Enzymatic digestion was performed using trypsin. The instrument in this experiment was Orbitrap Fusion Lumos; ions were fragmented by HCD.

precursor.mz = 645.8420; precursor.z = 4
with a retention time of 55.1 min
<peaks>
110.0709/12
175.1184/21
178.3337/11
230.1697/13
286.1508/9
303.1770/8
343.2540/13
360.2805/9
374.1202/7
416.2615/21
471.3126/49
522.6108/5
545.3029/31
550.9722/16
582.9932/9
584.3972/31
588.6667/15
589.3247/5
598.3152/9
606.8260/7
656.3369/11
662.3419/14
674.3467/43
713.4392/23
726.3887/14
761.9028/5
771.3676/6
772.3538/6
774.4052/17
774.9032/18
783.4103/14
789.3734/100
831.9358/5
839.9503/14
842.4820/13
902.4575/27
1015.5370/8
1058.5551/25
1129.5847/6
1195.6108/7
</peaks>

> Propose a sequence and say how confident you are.
#1 LQLEETDHQK[+229.1629]NLLDEELQR (99%)

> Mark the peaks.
{"175.12": "y1", "303.18": "y2", "416.26": "y3", "545.30": "y4", "674.35": "y5", "789.37": "y6", "902.46": "y7", "1015.54": "y8", "1129.58": "y9", "726.39": "b10^2", "783.41": "b11^2", "522.61": "b11^3", "839.95": "b12^2", "286.15": "y2-NH3", "656.34": "y5-H2O", "771.37": "y6-H2O", "772.35": "y6-NH3", "774.41": "b11-H2O^2", "774.90": "b11-NH3^2", "374.12": "internal-DEE", "110.07": "H immonium", "230.17": "tag ion"}

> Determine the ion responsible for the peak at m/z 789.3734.
The annotation at m/z 789.3734 is y6, which stands for the last 6 residues (DEELQR), charge 1+.